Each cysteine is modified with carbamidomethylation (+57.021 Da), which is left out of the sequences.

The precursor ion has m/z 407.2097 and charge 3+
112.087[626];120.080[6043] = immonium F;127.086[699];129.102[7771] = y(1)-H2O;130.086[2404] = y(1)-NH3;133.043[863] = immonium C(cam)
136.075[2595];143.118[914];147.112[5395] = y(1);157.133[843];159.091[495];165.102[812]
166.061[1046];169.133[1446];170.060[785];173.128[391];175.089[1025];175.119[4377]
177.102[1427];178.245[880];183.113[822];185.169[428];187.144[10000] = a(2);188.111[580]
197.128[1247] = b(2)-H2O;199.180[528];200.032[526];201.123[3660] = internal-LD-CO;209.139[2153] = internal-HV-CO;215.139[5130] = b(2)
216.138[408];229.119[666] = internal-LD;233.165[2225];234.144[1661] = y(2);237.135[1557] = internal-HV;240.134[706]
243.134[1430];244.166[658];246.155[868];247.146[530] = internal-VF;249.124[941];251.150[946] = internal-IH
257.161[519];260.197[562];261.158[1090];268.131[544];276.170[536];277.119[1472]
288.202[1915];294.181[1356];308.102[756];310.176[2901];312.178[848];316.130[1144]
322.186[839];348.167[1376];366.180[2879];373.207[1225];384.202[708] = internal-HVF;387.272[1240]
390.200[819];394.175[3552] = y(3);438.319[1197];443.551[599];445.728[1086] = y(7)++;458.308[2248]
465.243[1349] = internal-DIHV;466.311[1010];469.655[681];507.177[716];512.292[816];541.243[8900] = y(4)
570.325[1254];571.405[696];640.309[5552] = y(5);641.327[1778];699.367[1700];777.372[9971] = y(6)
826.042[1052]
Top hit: TLDIHVFCSK [0.99]
Mods: only the fixed ones; Chemical formula: C54H86N14O16S; Calculated monoisotopic mass: 1218.6067 Da; Error: +0.5 ppm; Bonds covered: 8 of 9; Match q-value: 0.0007; Protein match: Leucine-rich repeat-containing protein 34 (g.22984, A0A1B6GN70); Residues whose order the peaks leave open: T1-L2

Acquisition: Sample details: organism: Cuerna striata; material: spermatostyles (pooled from several males); extract: SDS-PAGE gel slice, in-gel tryptic digest; fraction: gel slice 2. Digestion was done with trypsin. MS used: Orbitrap Fusion Lumos.